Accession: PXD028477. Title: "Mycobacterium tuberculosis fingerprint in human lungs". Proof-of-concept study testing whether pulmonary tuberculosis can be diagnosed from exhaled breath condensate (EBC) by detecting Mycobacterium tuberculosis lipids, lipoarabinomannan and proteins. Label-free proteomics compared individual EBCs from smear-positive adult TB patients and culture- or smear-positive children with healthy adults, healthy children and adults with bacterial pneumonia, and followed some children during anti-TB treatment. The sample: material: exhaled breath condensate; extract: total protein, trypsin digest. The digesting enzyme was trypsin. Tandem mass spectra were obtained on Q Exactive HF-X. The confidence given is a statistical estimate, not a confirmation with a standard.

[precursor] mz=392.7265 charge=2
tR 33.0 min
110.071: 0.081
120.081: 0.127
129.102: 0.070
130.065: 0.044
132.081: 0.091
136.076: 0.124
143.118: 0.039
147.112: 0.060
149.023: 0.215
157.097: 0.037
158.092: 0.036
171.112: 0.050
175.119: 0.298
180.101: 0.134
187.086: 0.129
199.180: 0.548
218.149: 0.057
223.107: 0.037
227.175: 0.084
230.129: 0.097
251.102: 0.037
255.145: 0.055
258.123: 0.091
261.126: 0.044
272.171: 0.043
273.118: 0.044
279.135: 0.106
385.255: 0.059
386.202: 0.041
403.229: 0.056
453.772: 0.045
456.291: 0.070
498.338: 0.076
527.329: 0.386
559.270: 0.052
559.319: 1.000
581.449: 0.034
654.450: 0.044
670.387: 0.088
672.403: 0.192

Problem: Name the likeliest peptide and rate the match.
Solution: AWAALPR, 0.99

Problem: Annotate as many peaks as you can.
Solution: y1+ (175.12), y2+ (272.17), y3+ (385.26), y4+ (456.29), y5+ (527.33), b2+ (258.12), y1-NH3+ (158.09), y2-NH3+ (255.15), a2+ (230.13)

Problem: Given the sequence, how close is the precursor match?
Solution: With a calculated m/z of 392.7269, the error comes to -0.9 ppm.

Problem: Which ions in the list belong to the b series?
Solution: b2.

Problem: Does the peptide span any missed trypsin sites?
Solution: None.